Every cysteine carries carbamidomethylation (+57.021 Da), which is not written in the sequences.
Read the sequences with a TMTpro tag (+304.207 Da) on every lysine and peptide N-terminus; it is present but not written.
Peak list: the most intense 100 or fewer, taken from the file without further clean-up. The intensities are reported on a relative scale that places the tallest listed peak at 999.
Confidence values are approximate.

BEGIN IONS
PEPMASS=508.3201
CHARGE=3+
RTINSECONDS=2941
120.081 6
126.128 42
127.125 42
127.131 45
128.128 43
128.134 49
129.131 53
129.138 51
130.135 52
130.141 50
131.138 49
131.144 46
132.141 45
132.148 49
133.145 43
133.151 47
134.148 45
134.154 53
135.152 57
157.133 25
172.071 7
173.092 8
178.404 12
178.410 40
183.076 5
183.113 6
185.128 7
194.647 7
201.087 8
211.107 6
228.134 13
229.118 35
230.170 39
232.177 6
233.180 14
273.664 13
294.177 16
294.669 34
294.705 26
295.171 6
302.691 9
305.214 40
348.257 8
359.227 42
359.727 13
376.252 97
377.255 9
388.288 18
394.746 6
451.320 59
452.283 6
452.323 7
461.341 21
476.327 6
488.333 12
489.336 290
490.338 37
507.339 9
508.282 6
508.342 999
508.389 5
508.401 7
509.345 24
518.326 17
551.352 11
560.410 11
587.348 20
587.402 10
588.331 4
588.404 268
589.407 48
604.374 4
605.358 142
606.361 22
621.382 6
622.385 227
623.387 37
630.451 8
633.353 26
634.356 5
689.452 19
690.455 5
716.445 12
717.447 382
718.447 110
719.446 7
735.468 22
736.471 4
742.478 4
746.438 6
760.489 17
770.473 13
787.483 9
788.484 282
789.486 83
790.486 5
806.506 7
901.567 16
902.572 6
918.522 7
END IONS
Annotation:
ion	m/z
reporter ion	126.13
reporter ion	127.13
reporter ion	127.13
reporter ion	128.13
reporter ion	128.13
reporter ion	129.13
reporter ion	129.14
reporter ion	130.14
reporter ion	130.14
reporter ion	131.14
reporter ion	131.14
reporter ion	132.14
reporter ion	132.15
reporter ion	133.15
reporter ion	133.15
reporter ion	134.15
reporter ion	134.15
reporter ion	135.15
internal AL-28	157.13
internal EA-28	173.09
internal EA-18	183.08
internal AL	185.13
internal EA	201.09
cleaved tag	305.21
a3	560.41
b3	588.40
b3 M+1	589.41
y3-18	604.37
y3-17	605.36
y3-17 M+1	606.36
y3	622.39
y3 M+1	623.39
a4	689.45
a4 M+1	690.46
b4	717.45
b4 M+1	718.45
b4 M+2	719.45
y4	735.47
y4 M+1	736.47
a5	760.49
b5-18	770.47
b5	788.48
b5 M+1	789.49
b5 M+2	790.49
y5	806.51
b6	901.57
b6 M+1	902.57
y6-17	918.52
Matches:
1. LIGEALGKN (confidence 0.99)
Mods: only the fixed ones | Molecular formula: C56[13C]14H121N13[15N]4O19 | Monoisotopic mass: 1521.9376 Da | Precursor mass error: +0.6 ppm | Explained intensity: 56% | Cleavages seen: 4 of 8 | From protein: Centrosomal protein of 192 kDa (CEP192, Q8TEP8) | Species: Homo sapiens | Measured neutral mass: 1521.938 Da

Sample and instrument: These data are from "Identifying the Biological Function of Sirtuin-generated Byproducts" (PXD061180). Taxon: Homo sapiens. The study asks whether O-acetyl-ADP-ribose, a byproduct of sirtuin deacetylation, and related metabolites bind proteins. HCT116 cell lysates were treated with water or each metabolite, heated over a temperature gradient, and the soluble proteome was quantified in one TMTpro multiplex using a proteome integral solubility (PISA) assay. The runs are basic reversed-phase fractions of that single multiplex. Sample details: strain: HCT116; material: cell lysate; extract: soluble fraction after 48-58 °C heat gradient; multiplexed treatments: water control, O-acetyl-ADP-ribose, ADP-ribose, nicotinamide, NAD, AMP (1 mM each). The enzyme used for digestion was trypsin. Which instrument and fragmentation? Orbitrap Fusion Lumos and HCD.